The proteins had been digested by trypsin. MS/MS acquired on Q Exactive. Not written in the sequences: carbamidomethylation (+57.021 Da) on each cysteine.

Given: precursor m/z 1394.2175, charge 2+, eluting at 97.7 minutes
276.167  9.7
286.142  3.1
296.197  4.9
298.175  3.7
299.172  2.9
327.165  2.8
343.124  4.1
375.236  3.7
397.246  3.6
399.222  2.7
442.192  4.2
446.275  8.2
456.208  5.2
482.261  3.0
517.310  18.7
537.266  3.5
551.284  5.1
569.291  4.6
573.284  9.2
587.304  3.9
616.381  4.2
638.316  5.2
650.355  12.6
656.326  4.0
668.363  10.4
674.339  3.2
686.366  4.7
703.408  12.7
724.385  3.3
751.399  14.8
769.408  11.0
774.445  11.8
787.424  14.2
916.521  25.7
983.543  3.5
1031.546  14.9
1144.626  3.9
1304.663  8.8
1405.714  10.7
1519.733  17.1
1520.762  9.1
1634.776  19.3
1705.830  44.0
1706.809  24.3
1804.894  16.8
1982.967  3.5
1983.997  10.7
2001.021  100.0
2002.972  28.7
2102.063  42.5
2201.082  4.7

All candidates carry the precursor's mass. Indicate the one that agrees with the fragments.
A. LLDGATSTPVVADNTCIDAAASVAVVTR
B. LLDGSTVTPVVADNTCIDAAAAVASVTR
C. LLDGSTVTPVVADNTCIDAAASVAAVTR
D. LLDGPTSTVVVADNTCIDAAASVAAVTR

C: LLDGSTVTPVVADNTCIDAAASVAAVTR. Counting the matched b and y ions gives 3 for A, 21 for B, 24 for C and 18 for D.

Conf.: very high, 99%
Fragment annotation: {"y2+": 276.167, "y3+": 375.236, "y4+": 446.275, "y5+": 517.310, "y6+": 616.381, "y7+": 703.408, "y8+": 774.445, "y10+": 916.521, "y11+": 1031.546, "y12+": 1144.626, "y13+": 1304.663, "y14+": 1405.714, "y15+": 1519.733, "y16+": 1634.776, "y17+": 1705.830, "y18+": 1804.894, "y20+": 2001.021, "y21+": 2102.063, "y22+": 2201.082, "b4+": 399.222, "b6+": 587.304, "b7+": 686.366, "b8+": 787.424, "b10+": 983.543, "y20-H2O+": 1982.967, "y20-NH3+": 1983.997, "b6-H2O+": 569.291, "b7-H2O+": 668.363, "b8-H2O+": 769.408, "int(LDG)": 286.142, "int(PVV)": 296.197, "int(VTP)": 298.175, "int(VTPV)": 397.246, "int(PVVAD)": 482.261}